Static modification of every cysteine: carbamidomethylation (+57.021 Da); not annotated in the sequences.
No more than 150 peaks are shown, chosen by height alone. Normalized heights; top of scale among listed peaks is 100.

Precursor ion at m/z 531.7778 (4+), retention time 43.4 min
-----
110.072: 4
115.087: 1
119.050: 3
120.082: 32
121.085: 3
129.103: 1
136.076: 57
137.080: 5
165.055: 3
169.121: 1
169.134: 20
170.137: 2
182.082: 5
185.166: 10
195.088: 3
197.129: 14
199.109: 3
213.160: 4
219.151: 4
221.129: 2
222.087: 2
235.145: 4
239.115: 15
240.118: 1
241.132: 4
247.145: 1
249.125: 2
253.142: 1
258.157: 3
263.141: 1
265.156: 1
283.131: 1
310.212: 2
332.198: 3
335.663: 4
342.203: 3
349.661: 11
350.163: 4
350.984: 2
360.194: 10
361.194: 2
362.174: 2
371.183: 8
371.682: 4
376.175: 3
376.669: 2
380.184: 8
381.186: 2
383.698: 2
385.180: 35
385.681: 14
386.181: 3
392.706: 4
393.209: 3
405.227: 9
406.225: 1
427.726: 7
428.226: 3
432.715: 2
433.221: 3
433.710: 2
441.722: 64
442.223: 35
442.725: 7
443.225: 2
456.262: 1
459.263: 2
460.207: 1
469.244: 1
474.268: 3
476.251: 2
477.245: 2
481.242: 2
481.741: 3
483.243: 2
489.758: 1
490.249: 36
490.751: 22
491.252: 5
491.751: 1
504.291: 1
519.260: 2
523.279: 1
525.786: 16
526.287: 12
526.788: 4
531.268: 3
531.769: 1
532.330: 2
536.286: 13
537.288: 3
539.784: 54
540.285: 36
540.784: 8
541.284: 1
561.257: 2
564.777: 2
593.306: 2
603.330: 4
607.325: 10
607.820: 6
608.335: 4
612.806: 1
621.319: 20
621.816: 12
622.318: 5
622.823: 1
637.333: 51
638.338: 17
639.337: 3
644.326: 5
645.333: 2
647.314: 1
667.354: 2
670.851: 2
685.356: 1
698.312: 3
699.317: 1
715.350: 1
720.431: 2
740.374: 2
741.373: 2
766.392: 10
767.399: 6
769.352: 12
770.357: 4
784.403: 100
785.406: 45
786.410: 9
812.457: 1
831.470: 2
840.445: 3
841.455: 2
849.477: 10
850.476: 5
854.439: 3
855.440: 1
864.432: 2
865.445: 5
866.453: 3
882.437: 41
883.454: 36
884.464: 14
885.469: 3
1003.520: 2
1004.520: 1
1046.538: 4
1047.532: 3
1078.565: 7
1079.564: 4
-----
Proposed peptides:
1. THHANHALPVYVFTRPTY (0.99)
Modified residues: none | Molecular formula: C99H142N28O25 | Calculated monoisotopic mass: 2123.0701 Da | Precursor mass error: +5.6 ppm | Explained intensity: 79% | Organism: Homo sapiens | Measured neutral mass: 2123.082 Da
Fragment matches: 110.07 (Imm-H), 120.08 (Imm-F), 121.09 (Imm-F isotope), 136.08 (Imm-Y), 137.08 (Imm-Y isotope), 169.13 (internal PV-CO), 170.14 (internal PV-CO isotope), 182.08 (y1), 197.13 (internal PV), 199.11 (internal PT), 219.15 (internal VF-CO), 221.13 (internal FT-CO), 235.15 (internal VY-CO), 239.12 (b2), 240.12 (b2 isotope), 247.15 (internal VF), 249.13 (internal FT), 258.16 (internal TR), 263.14 (internal VY), 283.13 (y2), 310.21 (internal LPV), 349.66 (b6^2+), 350.16 (b6^2+ isotope), 360.19 (b10^3+), 362.17 (y3-H2O), 376.18 (b3), 376.67 (b7-NH3^2+), 380.18 (y3), 381.19 (y3 isotope), 383.70 (y6-H2O^2+), 385.18 (b7^2+), 385.68 (b7^2+ isotope), 386.18 (b7^2+ 2nd isotope), 392.71 (y6^2+), 393.21 (y6^2+ isotope), 405.23 (internal FTR), 432.72 (b8-H2O^2+), 441.72 (b8^2+), 442.22 (b8^2+ isotope), 442.73 (b8^2+ 2nd isotope), 443.23 (b8^2+ 3rd isotope), 456.26 (internal TRPT), 459.26 (internal PVYV), 460.21 (internal HHAN), 481.24 (b9-H2O^2+), 481.74 (b9-H2O^2+ isotope), 490.25 (b9^2+), 490.75 (b9^2+ isotope), 491.25 (b9^2+ 2nd isotope), 491.75 (b9^2+ 3rd isotope), 519.26 (y4-NH3), 536.29 (y4), 537.29 (y4 isotope), 539.78 (b10^2+), 540.29 (b10^2+ isotope), 540.78 (b10^2+ 2nd isotope), 541.28 (b10^2+ 3rd isotope), 561.26 (b5), 612.81 (b11-NH3^2+), 621.32 (b11^2+), 621.82 (b11^2+ isotope), 622.32 (b11^2+ 2nd isotope), 622.82 (b11^2+ 3rd isotope), 637.33 (y5), 638.34 (y5 isotope), 639.34 (y5 2nd isotope), 670.85 (b12^2+), 698.31 (b6), 699.32 (b6 isotope), 766.39 (y6-H2O), 767.40 (y6-H2O isotope), 769.35 (b7), 770.36 (b7 isotope), 784.40 (y6), 785.41 (y6 isotope), 786.41 (y6 2nd isotope), 854.44 (a8), 855.44 (a8 isotope), 864.43 (b8-H2O), 882.44 (b8), 1003.52 (y17-NH3^2+), 1046.54 (y8), 1078.57 (b10), 1079.56 (b10 isotope)

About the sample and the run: The analysed material came from Homo sapiens. Note that fragmentation was by HCD.